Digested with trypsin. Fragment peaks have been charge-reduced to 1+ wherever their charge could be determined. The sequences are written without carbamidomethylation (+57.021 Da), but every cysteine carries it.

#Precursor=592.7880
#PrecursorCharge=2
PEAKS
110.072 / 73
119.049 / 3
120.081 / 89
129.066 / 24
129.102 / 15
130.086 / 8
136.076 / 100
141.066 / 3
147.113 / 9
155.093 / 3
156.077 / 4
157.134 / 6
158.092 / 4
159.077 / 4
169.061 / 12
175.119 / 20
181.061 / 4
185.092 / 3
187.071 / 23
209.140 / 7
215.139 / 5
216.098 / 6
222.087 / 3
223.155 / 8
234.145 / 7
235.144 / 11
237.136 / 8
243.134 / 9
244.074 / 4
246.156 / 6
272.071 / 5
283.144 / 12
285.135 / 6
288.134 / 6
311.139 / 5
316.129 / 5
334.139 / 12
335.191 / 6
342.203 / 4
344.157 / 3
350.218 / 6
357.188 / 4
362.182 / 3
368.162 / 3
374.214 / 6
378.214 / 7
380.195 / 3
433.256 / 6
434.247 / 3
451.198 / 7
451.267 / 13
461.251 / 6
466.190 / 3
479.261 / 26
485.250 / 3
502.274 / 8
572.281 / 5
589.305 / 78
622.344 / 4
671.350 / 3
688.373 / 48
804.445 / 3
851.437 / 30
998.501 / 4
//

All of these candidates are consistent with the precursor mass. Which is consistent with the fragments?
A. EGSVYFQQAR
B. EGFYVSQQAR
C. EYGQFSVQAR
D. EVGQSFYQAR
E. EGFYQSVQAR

Option B: EGFYVSQQAR. b and y ions matched: 6 for A, 10 for B, 3 for C, 3 for D and 8 for E.

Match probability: 99%
Annotated peaks: imm(Y) at 136.076, imm(F) at 120.081, y5+ at 589.305, y6+ at 688.373, y7+ at 851.437, b2+ at 187.071, y1+ at 175.119, internal-FY-CO at 283.144, b3+ at 334.139, b2-H2O+ at 169.061, y4+ at 502.274, y2+ at 246.156, internal-SQ at 216.098, y3+ at 374.214, y5-NH3+ at 572.281, b3-H2O+ at 316.129, internal-FY at 311.139, y1-NH3+ at 158.092, y3-NH3+ at 357.188, a2+ at 159.077, y8+ at 998.501, internal-SQQ at 344.157, internal-GFY at 368.162, y4-NH3+ at 485.250, y6-NH3+ at 671.350